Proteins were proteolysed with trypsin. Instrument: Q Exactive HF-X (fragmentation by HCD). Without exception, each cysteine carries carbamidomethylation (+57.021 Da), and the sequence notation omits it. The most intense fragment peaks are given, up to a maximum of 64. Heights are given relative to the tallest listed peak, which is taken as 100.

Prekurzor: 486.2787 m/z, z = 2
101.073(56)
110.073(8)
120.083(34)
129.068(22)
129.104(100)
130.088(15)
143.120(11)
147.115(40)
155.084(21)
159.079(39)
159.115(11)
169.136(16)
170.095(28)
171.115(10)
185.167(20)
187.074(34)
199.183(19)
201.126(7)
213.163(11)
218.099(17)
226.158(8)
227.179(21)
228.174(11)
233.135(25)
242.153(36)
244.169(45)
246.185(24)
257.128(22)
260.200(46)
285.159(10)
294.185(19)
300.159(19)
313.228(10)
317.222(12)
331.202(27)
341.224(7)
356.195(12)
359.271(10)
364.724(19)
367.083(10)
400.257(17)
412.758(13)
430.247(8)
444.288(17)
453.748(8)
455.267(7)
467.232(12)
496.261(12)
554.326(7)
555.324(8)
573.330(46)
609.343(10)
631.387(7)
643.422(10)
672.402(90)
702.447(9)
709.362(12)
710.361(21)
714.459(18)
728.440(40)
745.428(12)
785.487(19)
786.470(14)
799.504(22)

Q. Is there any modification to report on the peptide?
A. Modifications to report: none.

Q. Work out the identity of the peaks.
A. y1 (147.12) | y2 (244.17) | y3 (331.20) | y4 (444.29) | y5 (573.33) | y6 (672.40) | y7 (785.49) | b2 (187.07) | b3 (300.16) | y1-18 (129.10) | y1-17 (130.09) | y2-18 (226.16) | y5-18 (555.32) | a2 (159.08)

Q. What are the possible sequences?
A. DAIVEISPK
Confidence: almost certain, 99%
Probably mixed in: GAQAANVVKL/2 at m/z 485.79, with b2 (129.07) | b3 (257.13) | y2 (260.20) | y3 (359.27) | y6 (643.42) | y7 (714.46)